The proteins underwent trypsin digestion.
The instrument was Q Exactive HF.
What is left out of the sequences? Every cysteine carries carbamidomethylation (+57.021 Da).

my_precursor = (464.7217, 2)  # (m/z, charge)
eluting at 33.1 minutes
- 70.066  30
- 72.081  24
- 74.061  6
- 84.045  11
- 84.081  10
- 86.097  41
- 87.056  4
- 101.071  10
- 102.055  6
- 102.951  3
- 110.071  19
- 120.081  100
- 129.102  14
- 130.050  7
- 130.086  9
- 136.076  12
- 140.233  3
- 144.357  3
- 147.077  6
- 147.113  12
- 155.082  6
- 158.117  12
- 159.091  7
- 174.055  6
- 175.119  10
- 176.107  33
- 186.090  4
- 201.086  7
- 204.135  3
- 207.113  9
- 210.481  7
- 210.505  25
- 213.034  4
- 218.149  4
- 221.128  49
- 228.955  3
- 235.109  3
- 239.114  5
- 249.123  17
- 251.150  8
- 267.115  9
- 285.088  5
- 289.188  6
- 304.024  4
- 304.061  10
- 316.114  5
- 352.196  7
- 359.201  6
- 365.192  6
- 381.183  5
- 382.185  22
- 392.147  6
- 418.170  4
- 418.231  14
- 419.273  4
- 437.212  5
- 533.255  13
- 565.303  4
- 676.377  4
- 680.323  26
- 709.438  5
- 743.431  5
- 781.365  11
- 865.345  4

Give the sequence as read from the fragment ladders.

The precursor's neutral mass is 927.429 Da, given m/z 464.7217 and charge 2+.

The y-ion series, read from the C-terminus, with a start of 19.018 (water plus a proton):
y1 147.113: +128.095 = K
y2 218.149: +71.036 = A
y3 289.188: +71.039 = A
y4 418.231: +129.043 = E
y5 533.255: +115.024 = D
y6 680.323: +147.068 = F
y7 781.365: +101.042 = T
From the final y ion to the whole peptide (MH+): 147.07 = F

The matched peptide is FTFDEAAK, calculated mass 927.434 Da.

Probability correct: 90%
Explained peaks:
147.113,y1
218.149,y2
289.188,y3
418.231,y4
533.255,y5
680.323,y6
781.365,y7
249.123,b2
129.102,y1-18
130.086,y1-17
382.185,y7-18^2+
221.128,a2
316.114,int. DEA
392.147,int. FDE
74.061,imm T
84.045,imm E-18
84.081,imm K-17
102.055,imm E
120.081,imm F